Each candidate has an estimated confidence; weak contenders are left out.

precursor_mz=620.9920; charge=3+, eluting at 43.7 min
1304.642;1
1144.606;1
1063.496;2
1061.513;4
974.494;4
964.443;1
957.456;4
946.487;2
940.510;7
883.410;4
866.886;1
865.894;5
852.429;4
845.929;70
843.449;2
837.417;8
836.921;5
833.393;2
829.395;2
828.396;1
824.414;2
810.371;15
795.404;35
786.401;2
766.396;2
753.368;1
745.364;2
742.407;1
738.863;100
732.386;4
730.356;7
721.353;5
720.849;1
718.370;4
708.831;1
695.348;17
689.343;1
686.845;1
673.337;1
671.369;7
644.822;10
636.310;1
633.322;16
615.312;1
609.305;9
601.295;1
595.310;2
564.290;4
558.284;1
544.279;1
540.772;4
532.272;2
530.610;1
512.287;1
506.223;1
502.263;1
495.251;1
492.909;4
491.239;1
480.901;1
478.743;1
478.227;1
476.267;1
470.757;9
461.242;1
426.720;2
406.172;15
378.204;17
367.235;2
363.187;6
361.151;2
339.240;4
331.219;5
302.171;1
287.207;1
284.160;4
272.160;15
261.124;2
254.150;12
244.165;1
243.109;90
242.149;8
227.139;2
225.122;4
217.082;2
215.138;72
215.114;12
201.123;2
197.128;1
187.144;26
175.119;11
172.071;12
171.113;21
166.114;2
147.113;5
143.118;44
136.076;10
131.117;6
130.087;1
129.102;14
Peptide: GITISTAHVEYQTERR (99%)
Monoisotopic mass: 1859.9490 Da
Precursor error: +2.8 ppm
Share of listed intensity explained: 60%
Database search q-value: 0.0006
Observed mass: 1859.954 Da
Order not fixed by the main ion series: G1-I2, Y11-E14
Annotated peaks:
136.076	immonium Y
143.118	a_2
166.114	y_2++
171.113	b_2
175.119	y_1
187.144	int(IT-CO)
197.128	int(IT-H2O)
201.123	int(IS)
215.138	int(IT)
244.165	a_3
254.150	b_3-H2O
272.160	b_3
284.160	int(TIS-H2O)
302.171	int(TIS)
331.219	y_2
367.235	b_4-H2O
426.720	y_6++
491.239	y_7++
540.772	y_8++
544.279	y_4-NH3
564.290	y_14+++
609.305	y_9++
615.312	precursor-NH3+++
636.310	y_10-NH3++
644.822	y_10++
695.348	y_11++
730.356	y_12-NH3++
738.863	y_12++
786.401	y_13-H2O++
795.404	y_13++
836.921	y_14-H2O++
837.417	y_14-NH3++
845.929	y_14++
852.429	y_6
964.443	y_7-NH3

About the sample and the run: The digesting enzyme was trypsin.